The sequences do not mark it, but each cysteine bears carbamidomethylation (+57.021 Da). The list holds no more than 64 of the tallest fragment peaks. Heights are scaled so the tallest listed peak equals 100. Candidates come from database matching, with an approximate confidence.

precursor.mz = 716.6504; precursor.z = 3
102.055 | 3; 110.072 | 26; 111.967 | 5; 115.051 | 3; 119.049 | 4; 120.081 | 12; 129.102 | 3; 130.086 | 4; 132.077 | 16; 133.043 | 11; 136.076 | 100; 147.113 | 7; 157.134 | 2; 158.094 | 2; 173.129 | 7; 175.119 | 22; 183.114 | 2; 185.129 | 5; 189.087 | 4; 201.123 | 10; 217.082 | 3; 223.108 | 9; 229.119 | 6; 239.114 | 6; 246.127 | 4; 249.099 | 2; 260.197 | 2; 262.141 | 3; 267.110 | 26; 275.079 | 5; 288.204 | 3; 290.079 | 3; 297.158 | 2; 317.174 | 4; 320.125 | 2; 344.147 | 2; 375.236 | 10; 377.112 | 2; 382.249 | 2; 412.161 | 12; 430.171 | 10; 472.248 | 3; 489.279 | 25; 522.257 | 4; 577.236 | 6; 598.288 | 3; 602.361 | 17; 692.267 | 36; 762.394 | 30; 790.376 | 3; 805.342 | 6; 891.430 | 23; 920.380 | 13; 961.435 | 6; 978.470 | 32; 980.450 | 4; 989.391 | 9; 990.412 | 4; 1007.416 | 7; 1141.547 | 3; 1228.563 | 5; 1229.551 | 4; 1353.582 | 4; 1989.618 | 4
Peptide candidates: {"HEYFDLDSYSECLNSIR": "firm, 99%"}
Mods: only the fixed ones
Elemental formula: C93H134N24O33S
Mass error: +1.3 ppm
Bond coverage: 15 of 16
Source protein: Iron compound ABC transporter periplasmic iron compound-binding protein (TPE_0067, S5ZRD8)
Protein positions: 125-141
Matched peaks:
102.055 | 3 = immonium E; 110.072 | 26 = immonium H; 111.967 | 5 = unassigned; 115.051 | 3 = unassigned; 119.049 | 4 = unassigned; 120.081 | 12 = immonium F; 129.102 | 3 = unassigned; 130.086 | 4 = unassigned; 132.077 | 16 = unassigned; 133.043 | 11 = immonium C(cam); 136.076 | 100 = immonium Y; 147.113 | 7 = unassigned; 157.134 | 2 = unassigned; 158.094 | 2 = y1-NH3; 173.129 | 7 = int. SI-CO; 175.119 | 22 = y1; 183.114 | 2 = int. SI-H2O; 185.129 | 5 = unassigned; 189.087 | 4 = int. SE-CO; 201.123 | 10 = int. SI; 217.082 | 3 = int. SE; 223.108 | 9 = unassigned; 229.119 | 6 = int. DL; 239.114 | 6 = a2; 246.127 | 4 = unassigned; 249.099 | 2 = b2-H2O; 260.197 | 2 = unassigned; 262.141 | 3 = unassigned; 267.110 | 26 = b2; 275.079 | 5 = unassigned; 288.204 | 3 = y2; 290.079 | 3 = int. EC; 297.158 | 2 = unassigned; 317.174 | 4 = unassigned; 320.125 | 2 = unassigned; 344.147 | 2 = int. DLD; 375.236 | 10 = y3; 377.112 | 2 = int. SEC; 382.249 | 2 = unassigned; 412.161 | 12 = b3-H2O; 430.171 | 10 = b3; 472.248 | 3 = y4-NH3; 489.279 | 25 = y4; 522.257 | 4 = unassigned; 577.236 | 6 = b4; 598.288 | 3 = unassigned; 602.361 | 17 = y5; 692.267 | 36 = b5; 762.394 | 30 = y6; 790.376 | 3 = unassigned; 805.342 | 6 = b6; 891.430 | 23 = y7; 920.380 | 13 = b7; 961.435 | 6 = y8-NH3; 978.470 | 32 = y8; 980.450 | 4 = unassigned; 989.391 | 9 = b8-H2O; 990.412 | 4 = unassigned; 1007.416 | 7 = b8; 1141.547 | 3 = y9; 1228.563 | 5 = y10; 1229.551 | 4 = unassigned; 1353.582 | 4 = unassigned; 1989.618 | 4 = unassigned

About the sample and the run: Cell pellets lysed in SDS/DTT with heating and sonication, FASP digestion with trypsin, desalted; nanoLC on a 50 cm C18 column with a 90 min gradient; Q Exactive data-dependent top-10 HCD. Sample conditions: organism: Treponema pedis; material: cell pellet. Protease used: trypsin. Measured on Q Exactive.